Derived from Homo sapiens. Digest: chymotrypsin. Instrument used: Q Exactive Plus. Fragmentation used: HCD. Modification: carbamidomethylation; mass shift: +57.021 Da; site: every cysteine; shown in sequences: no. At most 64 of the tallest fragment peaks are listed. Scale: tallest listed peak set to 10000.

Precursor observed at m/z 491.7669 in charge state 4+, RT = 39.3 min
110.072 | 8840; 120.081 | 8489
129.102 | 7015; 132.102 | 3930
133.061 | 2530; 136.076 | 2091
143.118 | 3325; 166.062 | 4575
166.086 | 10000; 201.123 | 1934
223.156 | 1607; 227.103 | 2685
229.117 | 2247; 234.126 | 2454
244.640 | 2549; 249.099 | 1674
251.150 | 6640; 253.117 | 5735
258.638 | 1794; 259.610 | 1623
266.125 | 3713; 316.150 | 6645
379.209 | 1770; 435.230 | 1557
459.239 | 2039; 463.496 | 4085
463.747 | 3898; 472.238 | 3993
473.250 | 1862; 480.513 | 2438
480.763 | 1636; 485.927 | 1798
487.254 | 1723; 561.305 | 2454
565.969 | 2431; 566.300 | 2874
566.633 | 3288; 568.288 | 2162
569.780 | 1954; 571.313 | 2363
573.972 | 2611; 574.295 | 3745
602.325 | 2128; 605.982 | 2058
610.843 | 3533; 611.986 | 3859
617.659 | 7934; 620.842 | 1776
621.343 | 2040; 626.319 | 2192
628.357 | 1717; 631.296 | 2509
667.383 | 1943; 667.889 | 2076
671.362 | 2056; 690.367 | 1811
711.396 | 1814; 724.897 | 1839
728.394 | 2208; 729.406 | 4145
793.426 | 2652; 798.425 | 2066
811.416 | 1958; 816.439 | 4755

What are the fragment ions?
{"132.102": "y_1 +L", "472.238": "y_4 +PEN", "561.305": "y_9++", "610.843": "y_10++ +V", "667.383": "y_11++ +I", "724.897": "y_12++ +D", "793.426": "y_13++ +H", "617.659": "y_15+++ +HQ", "463.496": "y_15++++", "251.150": "b_2 +IH", "379.209": "b_3 +Q", "258.638": "b_4++ +H", "631.296": "b_5 +D", "316.150": "b_5++", "626.319": "b_10++", "229.117": "y_2-NH3", "811.416": "y_7-NH3", "602.325": "y_10-NH3++", "223.156": "a_2", "110.072": "H immonium", "463.747": "y_15++++ 13C", "667.889": "y_11++ 13C"}

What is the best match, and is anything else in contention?
IHQHDIVHRDLKPENL
How sure: very high, 98%